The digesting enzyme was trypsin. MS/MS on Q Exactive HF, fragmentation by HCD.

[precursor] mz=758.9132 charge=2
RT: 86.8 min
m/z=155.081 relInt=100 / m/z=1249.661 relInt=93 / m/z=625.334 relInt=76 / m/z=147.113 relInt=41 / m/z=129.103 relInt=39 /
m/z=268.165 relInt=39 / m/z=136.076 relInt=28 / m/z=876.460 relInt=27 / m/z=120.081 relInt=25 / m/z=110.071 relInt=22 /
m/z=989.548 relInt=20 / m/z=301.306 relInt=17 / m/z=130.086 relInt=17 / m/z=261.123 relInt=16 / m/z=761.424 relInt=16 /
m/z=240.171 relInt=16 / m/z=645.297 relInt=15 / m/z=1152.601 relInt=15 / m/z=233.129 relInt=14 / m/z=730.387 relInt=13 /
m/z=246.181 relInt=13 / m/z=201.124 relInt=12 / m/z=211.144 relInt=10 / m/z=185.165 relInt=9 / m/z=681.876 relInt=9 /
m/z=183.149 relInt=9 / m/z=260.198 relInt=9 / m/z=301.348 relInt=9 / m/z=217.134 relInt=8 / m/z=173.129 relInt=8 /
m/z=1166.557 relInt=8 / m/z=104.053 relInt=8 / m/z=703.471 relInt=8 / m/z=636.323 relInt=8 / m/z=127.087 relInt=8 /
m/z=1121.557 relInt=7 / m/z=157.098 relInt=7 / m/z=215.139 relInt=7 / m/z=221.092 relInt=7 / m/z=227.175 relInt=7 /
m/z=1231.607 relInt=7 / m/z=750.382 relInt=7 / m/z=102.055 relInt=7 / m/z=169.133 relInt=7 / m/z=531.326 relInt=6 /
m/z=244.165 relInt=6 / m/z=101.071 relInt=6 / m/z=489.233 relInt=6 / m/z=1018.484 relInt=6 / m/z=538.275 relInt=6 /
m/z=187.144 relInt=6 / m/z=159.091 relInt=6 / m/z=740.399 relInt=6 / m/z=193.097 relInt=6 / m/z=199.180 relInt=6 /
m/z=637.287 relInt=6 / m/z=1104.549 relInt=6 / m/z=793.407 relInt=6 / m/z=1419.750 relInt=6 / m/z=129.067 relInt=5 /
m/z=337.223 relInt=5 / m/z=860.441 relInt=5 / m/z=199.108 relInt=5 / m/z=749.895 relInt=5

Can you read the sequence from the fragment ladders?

Precursor m/z = 758.9132, charge = 2+, neutral mass = 1515.812 Da.

y series, C-terminal end first, starting from the mass of water plus a proton (19.018):
y1 147.113: +128.095 = K
y2 246.181: +99.068 = V
y4 531.326: +285.145 = a gap that may be E + R, or V + W (this step gives no order)
y6 761.424: +230.098 = a gap that may be E + T, or M + V (this step gives no order)
y7 876.460: +115.036 = D
y8 989.548: +113.088 = L/I
y9 1152.601: +163.053 = Y
y10 1249.661: +97.060 = P
y12 1419.750: +170.089 = a gap that may be A + V, or G + L/I (this step gives no order)
Difference between MH+ and the last y ion: 97.07 = P

The b-ion series, read from the N-terminus, with a start of 1.007 (one proton):
b2 155.081: +154.074 = a gap that may be G + P (this step gives no order)
b3 268.165: +113.084 = L/I

Joining the ladders at b 155.081 and y 1419.750: 57.00 = G

These steps get as far as PGLPYLD<230.098><285.145>VK, leaving the gaps open. L = Leu or Ile.

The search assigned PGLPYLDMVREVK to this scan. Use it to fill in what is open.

- MV: calculated 230.109, observed 230.098
- RE: calculated 285.144, observed 285.145
Its calculated mass is 1515.812 Da, and the precursor gives 1515.812.

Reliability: 0.99
Fragment assignments:
155.081 b(2)
1249.661 y(10)
625.334 y(10)++
147.113 y(1)
129.103 y(1)-H2O
268.165 b(3)
136.076 immonium Y
876.460 y(7)
989.548 y(8)
130.086 y(1)-NH3
261.123 int. PY
761.424 y(6)
240.171 a(3)
1152.601 y(9)
233.129 int. PY-CO
246.181 y(2)
211.144 int. LP
681.876 y(11)++
183.149 int. LP-CO
104.053 immonium M
636.323 b(11)++
127.087 a(2)
102.055 immonium E
531.326 y(4)
489.233 int. PYLD
1419.750 y(12)